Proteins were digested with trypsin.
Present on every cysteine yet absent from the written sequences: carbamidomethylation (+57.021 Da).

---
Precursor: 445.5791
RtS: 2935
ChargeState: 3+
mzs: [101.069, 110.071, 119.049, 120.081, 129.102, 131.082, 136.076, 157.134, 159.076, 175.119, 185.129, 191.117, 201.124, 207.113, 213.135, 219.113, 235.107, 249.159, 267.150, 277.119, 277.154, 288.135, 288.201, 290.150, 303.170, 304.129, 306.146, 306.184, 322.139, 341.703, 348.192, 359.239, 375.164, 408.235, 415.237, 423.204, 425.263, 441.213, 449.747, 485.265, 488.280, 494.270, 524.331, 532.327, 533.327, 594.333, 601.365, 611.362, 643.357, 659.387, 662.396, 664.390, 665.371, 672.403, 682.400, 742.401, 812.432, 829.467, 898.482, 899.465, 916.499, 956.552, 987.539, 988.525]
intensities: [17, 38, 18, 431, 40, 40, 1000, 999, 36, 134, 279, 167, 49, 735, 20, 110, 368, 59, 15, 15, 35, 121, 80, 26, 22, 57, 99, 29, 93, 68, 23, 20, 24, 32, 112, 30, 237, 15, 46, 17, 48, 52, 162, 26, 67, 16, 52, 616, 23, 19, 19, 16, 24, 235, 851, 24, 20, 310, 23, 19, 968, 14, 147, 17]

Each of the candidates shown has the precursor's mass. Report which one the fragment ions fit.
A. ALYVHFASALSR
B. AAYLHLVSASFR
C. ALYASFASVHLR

C, peptide ALYASFASVHLR.

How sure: confident, 99%
Peak labels: immonium H = 110.071, immonium F = 120.081, int. AS-28 = 131.082, immonium Y = 136.076, a2 = 157.134, int. AS = 159.076, y1 = 175.119, b2 = 185.129, int. YA-28 = 207.113, y3^2 = 213.135, int. YA = 235.107, int. LY-28 = 249.159, int. LY = 277.154, int. ASF-18 = 288.135, y2 = 288.201, int. YAS-18 = 304.129, int. ASF = 306.146, y5^2 = 306.184, int. YAS = 322.139, y6^2 = 341.703, b3 = 348.192, y3-17 = 408.235, y7^2 = 415.237, y3 = 425.263, y8-18^2 = 449.747, y9-18^2 = 485.265, y9^2 = 494.270, y4 = 524.331, y5-17 = 594.333, y5 = 611.362, y6-18 = 664.390, y6-17 = 665.371, y6 = 682.400, y7 = 829.467, y8-18 = 898.482, y8-17 = 899.465, y8 = 916.499, y9 = 987.539
Likely interfering peptide: AFALEALR, charge 2, m/z 445.76; its peaks: b2 = 219.113, b3 = 290.150, y3 = 359.239, y4 = 488.280, y5 = 601.365, y6 = 672.403